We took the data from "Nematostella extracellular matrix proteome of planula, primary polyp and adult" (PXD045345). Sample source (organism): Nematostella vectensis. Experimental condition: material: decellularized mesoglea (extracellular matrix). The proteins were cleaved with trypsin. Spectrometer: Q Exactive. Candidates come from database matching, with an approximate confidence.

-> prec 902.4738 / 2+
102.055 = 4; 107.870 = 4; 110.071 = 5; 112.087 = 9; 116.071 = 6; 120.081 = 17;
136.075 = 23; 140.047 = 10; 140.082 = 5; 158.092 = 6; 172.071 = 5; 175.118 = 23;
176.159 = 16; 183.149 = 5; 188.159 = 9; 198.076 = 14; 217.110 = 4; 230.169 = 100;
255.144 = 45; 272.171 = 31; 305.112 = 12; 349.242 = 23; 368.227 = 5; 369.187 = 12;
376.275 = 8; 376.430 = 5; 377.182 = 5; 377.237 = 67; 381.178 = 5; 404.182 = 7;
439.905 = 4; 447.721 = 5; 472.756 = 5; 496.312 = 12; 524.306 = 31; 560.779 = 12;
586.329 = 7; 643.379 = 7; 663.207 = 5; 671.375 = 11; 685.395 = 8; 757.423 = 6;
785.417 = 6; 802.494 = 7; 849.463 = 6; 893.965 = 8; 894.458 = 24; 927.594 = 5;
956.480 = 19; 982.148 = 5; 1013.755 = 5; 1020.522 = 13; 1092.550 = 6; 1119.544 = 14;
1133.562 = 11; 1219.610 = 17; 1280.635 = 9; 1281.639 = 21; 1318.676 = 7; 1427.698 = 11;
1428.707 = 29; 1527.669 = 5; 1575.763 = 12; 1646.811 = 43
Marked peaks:
imm(R-NH3) 112.087
imm(F) 120.081
imm(Y) 136.075
y1-NH3 158.092
internal NG 172.071
y1 175.118
intact tag 230.169
y2-NH3 255.144
y2 272.171
a1 349.242
y3-NH3 369.187
internal NYV 377.182
b1 377.237
a2 496.312
b2 524.306
y5 586.329
a3 643.379
b3 671.375
y6 685.395
a4 757.423
b4 785.417
precursor-NH3(2+) 893.965
b6 956.480
b7 1119.544
y10 1133.562
y11 1280.635
y12 1427.698
Leading candidate: [+229.1629]-FFFNGNYVVTNPR - 99%
Chemical formula: C83[13C]4H123N20[15N]O21
Theoretical neutral mass: 1802.9307 Da
Precursor error: +1.3 ppm
Explained intensity: 59%
Bond coverage: 9 of 12
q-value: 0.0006
From protein: PLAC domain-containing protein (NEMVEDRAFT_v1g99266, A7RZX8)
Residues: 170-182
Neutral mass: 1802.933 Da
Order not shown by the fragments: G5-N6, V9-N11